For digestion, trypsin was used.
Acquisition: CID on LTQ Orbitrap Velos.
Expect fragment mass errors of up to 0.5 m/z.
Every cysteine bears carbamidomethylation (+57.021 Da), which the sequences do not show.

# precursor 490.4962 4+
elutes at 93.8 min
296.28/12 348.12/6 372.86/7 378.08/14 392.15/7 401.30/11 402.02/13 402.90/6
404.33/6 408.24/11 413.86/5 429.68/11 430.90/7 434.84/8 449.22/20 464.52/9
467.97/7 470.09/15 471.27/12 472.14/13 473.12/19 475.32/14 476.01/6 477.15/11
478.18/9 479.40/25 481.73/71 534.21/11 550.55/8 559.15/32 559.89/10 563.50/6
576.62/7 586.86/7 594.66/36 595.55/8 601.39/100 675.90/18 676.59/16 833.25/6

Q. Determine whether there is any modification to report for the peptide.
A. No, none.

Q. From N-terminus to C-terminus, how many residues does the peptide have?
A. The peptide has 16 residues.

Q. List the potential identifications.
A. GTLHVTYANNHWYNIR
Confidence: very high

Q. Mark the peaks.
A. 402.02 [y3]; 479.40 [b9²⁺]; 559.15 [y8²⁺]; 563.50 [y13³⁺]; 594.66 [y9²⁺]; 601.39 [y14³⁺]; 675.90 [y10²⁺]

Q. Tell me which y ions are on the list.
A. y3, y8, y9, y10, y13 and y14.

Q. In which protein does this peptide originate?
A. pectate lyase (BN1708_010179, A0A0G4KP39), residues 232 to 247 (other genes whose proteins hold it: 4).